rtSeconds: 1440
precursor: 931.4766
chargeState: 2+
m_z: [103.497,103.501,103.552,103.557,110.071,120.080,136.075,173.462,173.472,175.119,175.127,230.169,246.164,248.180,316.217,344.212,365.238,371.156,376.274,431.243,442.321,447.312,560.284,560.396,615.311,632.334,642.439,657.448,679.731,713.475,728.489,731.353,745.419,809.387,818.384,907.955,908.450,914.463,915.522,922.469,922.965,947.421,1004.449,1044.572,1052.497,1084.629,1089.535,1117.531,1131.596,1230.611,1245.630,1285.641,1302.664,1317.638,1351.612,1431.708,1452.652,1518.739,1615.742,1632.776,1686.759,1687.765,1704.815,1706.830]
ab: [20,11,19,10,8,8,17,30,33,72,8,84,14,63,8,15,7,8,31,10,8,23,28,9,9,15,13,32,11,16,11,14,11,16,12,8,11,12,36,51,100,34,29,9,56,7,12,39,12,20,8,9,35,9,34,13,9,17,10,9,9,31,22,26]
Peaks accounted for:
precursor-NH3(2+): 922.965
tag ion: 230.169
y_1: 175.119
precursor-H2O(2+): 922.469
b_9: 1117.531
y_8: 915.522
y_12: 1302.664
b_7: 947.421
b_8: 1004.449
b_3: 560.284
b_10: 1230.611
y_14: 1518.739
b_1: 344.212
y_5: 632.334
b_5: 731.353
y_13: 1431.708
b_6: 818.384
a_9: 1089.535
y_10: 1131.596
y_6: 745.419
b_2: 431.243
b_11: 1317.638
y_5-NH3: 615.311
y_9: 1044.572
y_12-NH3: 1285.641
a_1: 316.217
y_11: 1245.630
Potential peptides:
1) [+229.1629]-NSEGNSEGLLSQLER (0.99)
Chemical formula: C73[13C]4H129N22[15N]O30 | Calculated mass: 1860.9380 Da | Mass error: +0.3 ppm | Precursor neutral mass: 1860.939 Da

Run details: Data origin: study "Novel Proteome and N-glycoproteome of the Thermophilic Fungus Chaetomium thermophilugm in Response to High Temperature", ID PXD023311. The sample was obtained from Thermochaetoides thermophila. Mycelium ground in liquid nitrogen, phenol extraction, trypsin digestion, TMT-10plex labelling, high-pH reversed-phase fractionation; HILIC glycopeptide enrichment with PNGase F deglycosylation; nanoLC-MS/MS data-dependent acquisition on Orbitrap. The enzyme used for digestion was trypsin. Acquisition details: instrument Q Exactive Plus, fragmentation HCD.